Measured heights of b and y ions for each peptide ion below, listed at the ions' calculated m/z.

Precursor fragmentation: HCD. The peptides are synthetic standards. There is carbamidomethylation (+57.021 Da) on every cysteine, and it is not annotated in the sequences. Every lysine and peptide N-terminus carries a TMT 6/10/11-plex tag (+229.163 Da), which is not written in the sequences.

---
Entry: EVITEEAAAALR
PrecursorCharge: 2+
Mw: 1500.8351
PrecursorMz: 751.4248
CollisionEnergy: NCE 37
mz: [175.119, 288.203, 359.213, 430.277, 458.281, 571.365, 572.352, 672.413, 701.394, 801.456, 830.437, 930.498, 931.484, 1001.535, 1044.568, 1072.572, 1143.637, 1214.647, 1327.731]
intensity: [68, 7, 100, 31, 72, 53, 47, 25, 28, 37, 13, 38, 58, 27, 39, 20, 48, 9, 9]
assignment: ["y1", "y2", "b1", "y4", "b2", "b3", "y6", "b4", "y7", "b5", "y8", "b6", "y9", "b7", "y10", "b8", "y11", "b10", "b11"]

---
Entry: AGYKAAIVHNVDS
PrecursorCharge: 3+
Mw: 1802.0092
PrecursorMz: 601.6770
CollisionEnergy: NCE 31
mz: [221.077, 434.188, 475.297, 510.816, 567.358, 571.247, 616.892, 670.315, 685.421, 742.443]
intensity: [2, 3, 2, 17, 62, 9, 100, 2, 22, 3]
assignment: ["y2", "y4", "b5(2+)", "b6(2+)", "b7(2+)", "y5", "b8(2+)", "y6", "b9(2+)", "b10(2+)"]

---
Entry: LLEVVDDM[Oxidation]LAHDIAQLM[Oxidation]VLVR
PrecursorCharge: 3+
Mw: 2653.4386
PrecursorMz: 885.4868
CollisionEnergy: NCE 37
mz: [175.119, 274.187, 343.254, 387.271, 456.338, 486.340, 585.381, 633.375, 655.866, 684.449, 741.397, 746.459, 783.518, 798.911, 855.453, 874.518, 890.971, 898.545, 945.555, 955.001, 1011.543, 1013.572, 1058.639, 1160.607, 1173.666, 1273.691, 1310.725, 1344.728, 1381.762]
intensity: [34, 7, 39, 7, 24, 8, 74, 3, 5, 100, 3, 5, 39, 17, 7, 7, 6, 34, 15, 4, 3, 87, 10, 18, 12, 7, 6, 8, 2]
assignment: ["y1", "y2", "b1", "y3", "b2", "y4", "b3", "y5", "y11(2+)", "b4", "b11(2+)", "y6", "b5", "b12(2+)", "b13(2+)", "y7", "b14(2+)", "b6", "y8", "b15(2+)", "b16(2+)", "b7", "y9", "b8", "y10", "b9", "y11", "b10", "y12"]

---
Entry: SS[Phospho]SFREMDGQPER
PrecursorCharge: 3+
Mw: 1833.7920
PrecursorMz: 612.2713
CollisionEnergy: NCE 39
mz: [175.119, 304.162, 317.202, 401.214, 437.705, 502.226, 559.256, 586.294, 625.260, 632.791, 676.307, 701.321, 717.800, 718.301, 766.326, 832.362, 961.404]
intensity: [69, 2, 4, 18, 3, 1, 6, 100, 5, 3, 10, 12, 5, 4, 3, 9, 8]
assignment: ["y1", "y2", "b1", "y3", "b5(2+)", "b6(2+)", "y9(2+)", "y5", "b8(2+)", "y10(2+)", "y11(2+)", "y6", "b10(2+)", "b4", "b11(2+)", "y7", "y8"]

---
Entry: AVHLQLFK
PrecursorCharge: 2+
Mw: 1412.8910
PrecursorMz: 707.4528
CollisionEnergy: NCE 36
mz: [301.207, 376.276, 389.742, 400.276, 507.819, 523.344, 537.335, 557.353, 636.428, 650.419, 764.487, 778.477, 877.571, 891.561, 1014.630, 1038.630, 1113.698]
intensity: [83, 61, 6, 96, 22, 65, 100, 6, 58, 54, 87, 54, 82, 33, 75, 18, 23]
assignment: ["b1", "y1", "b5(2+)", "b2", "y6(2+)", "y2", "b3", "y7(2+)", "y3", "b4", "y4", "b5", "y5", "b6", "y6", "b7", "y7"]

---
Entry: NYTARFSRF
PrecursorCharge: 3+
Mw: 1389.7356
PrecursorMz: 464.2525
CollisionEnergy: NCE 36
mz: [166.086, 322.187, 344.213, 356.698, 392.217, 409.219, 418.235, 442.741, 491.769, 507.276, 524.272, 535.285, 556.288, 608.324, 679.361]
intensity: [14, 4, 98, 3, 13, 87, 28, 6, 5, 100, 12, 31, 68, 56, 22]
assignment: ["y1", "y2", "b1", "y5(2+)", "y6(2+)", "y3", "b5(2+)", "y7(2+)", "b6(2+)", "b2", "y8(2+)", "b7(2+)", "y4", "b3", "b4"]

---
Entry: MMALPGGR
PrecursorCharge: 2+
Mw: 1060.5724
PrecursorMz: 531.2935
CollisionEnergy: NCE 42
mz: [175.119, 232.140, 361.211, 386.215, 492.251, 499.299, 563.288, 570.336, 676.372, 701.376, 830.447]
intensity: [59, 6, 40, 42, 50, 10, 100, 15, 51, 26, 9]
assignment: ["y1", "y2", "b1", "y4", "b2", "y5", "b3", "y6", "b4", "y7", "b6"]

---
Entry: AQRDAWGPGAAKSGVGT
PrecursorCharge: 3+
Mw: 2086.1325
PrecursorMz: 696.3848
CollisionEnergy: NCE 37
mz: [120.066, 177.087, 276.155, 293.187, 301.207, 350.701, 386.219, 420.209, 479.259, 507.770, 537.311, 556.296, 565.822, 584.807, 620.325, 655.844, 700.394, 771.431, 777.467, 829.944, 834.473, 848.504, 877.989, 893.974, 906.500, 919.541, 956.034, 957.510, 976.562, 984.544, 1014.532, 1073.615, 1130.637, 1168.606, 1239.643, 1310.680, 1316.716, 1387.753]
intensity: [4, 9, 2, 11, 15, 100, 18, 3, 24, 42, 26, 15, 11, 29, 32, 16, 23, 13, 21, 5, 6, 23, 13, 8, 18, 12, 4, 28, 16, 3, 16, 22, 19, 4, 3, 7, 4, 8]
assignment: ["y1", "y2", "y3", "b3(2+)", "b1", "b4(2+)", "b5(2+)", "y5", "b6(2+)", "b7(2+)", "y10(2+)", "b8(2+)", "y11(2+)", "b9(2+)", "b10(2+)", "b11(2+)", "b4", "b5", "y6", "y15(2+)", "b12(2+)", "y7", "b13(2+)", "y16(2+)", "b14(2+)", "y8", "b15(2+)", "b6", "y9", "b16(2+)", "b7", "y10", "y11", "b9", "b10", "b11", "y12", "y13"]

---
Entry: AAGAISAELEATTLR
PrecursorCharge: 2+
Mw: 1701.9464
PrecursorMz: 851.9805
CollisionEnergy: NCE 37
mz: [175.119, 288.203, 301.207, 372.244, 389.251, 429.266, 490.298, 500.303, 561.336, 613.387, 690.378, 700.419, 771.456, 803.462, 900.499, 932.505, 1003.542, 1013.583, 1090.574, 1142.625, 1203.658, 1213.663, 1274.695, 1314.710, 1331.717, 1402.754, 1415.758, 1528.842]
intensity: [68, 13, 97, 55, 8, 46, 9, 100, 71, 66, 13, 38, 28, 45, 88, 14, 21, 25, 68, 38, 32, 16, 17, 7, 53, 63, 2, 12]
assignment: ["y1", "y2", "b1", "b2", "y3", "b3", "y4", "b4", "y5", "b5", "y6", "b6", "b7", "y7", "b8", "y8", "y9", "b9", "y10", "b10", "y11", "b11", "y12", "b12", "y13", "y14", "b13", "b14"]

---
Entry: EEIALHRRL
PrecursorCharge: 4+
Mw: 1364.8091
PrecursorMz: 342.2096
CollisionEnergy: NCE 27
mz: [291.185, 347.727, 359.213, 360.212, 383.246, 439.788, 488.255, 504.309, 601.339]
intensity: [11, 17, 22, 3, 100, 12, 44, 1, 4]
assignment: ["y4(2+)", "y5(2+)", "b1", "b7(3+)", "y6(2+)", "y7(2+)", "b2", "y8(2+)", "b3"]

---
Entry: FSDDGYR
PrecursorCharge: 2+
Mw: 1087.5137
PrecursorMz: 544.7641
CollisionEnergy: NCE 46
mz: [175.119, 338.182, 377.239, 395.204, 464.271, 510.231, 579.298, 625.258, 694.325, 712.290, 751.346]
intensity: [75, 4, 16, 100, 9, 26, 34, 3, 39, 6, 19]
assignment: ["y1", "y2", "b1", "y3", "b2", "y4", "b3", "y5", "b4", "y6", "b5"]

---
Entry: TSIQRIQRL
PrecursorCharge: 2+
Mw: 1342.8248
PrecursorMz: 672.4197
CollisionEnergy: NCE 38
mz: [132.102, 288.203, 331.218, 407.256, 408.250, 416.262, 418.250, 463.798, 507.314, 528.822, 529.346, 531.334, 606.872, 659.393, 685.447, 813.505, 815.494, 926.589, 928.578, 1013.621, 1056.636]
intensity: [2, 5, 11, 1, 5, 6, 8, 1, 4, 8, 10, 10, 100, 7, 2, 2, 4, 1, 1, 6, 6]
assignment: ["y1", "y2", "b1", "y6(2+)", "b5(2+)", "y3", "b2", "y7(2+)", "y8(2+)", "b7(2+)", "y4", "b3", "b8(2+)", "b4", "y5", "y6", "b5", "y7", "b6", "y8", "b7"]

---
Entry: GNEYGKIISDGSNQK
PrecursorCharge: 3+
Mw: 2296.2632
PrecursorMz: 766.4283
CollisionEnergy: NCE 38
mz: [287.192, 376.276, 401.235, 504.334, 530.277, 554.314, 610.856, 618.377, 667.398, 693.341, 705.409, 710.914, 750.362, 762.431, 768.427, 774.461, 796.938, 802.972, 840.454, 877.458, 884.504, 897.475, 961.505, 964.490, 1077.574, 1107.620, 1190.658]
intensity: [16, 39, 10, 19, 34, 65, 51, 10, 39, 14, 6, 12, 10, 84, 100, 4, 6, 7, 8, 16, 19, 12, 8, 38, 20, 6, 6]
assignment: ["b1", "y1", "b2", "y2", "b3", "b6(2+)", "b7(2+)", "y3", "b8(2+)", "b4", "y4", "b9(2+)", "b5", "y5", "b10(2+)", "y10(2+)", "b11(2+)", "y11(2+)", "b12(2+)", "y6", "y12(2+)", "b13(2+)", "b14(2+)", "y7", "y8", "b6", "y9"]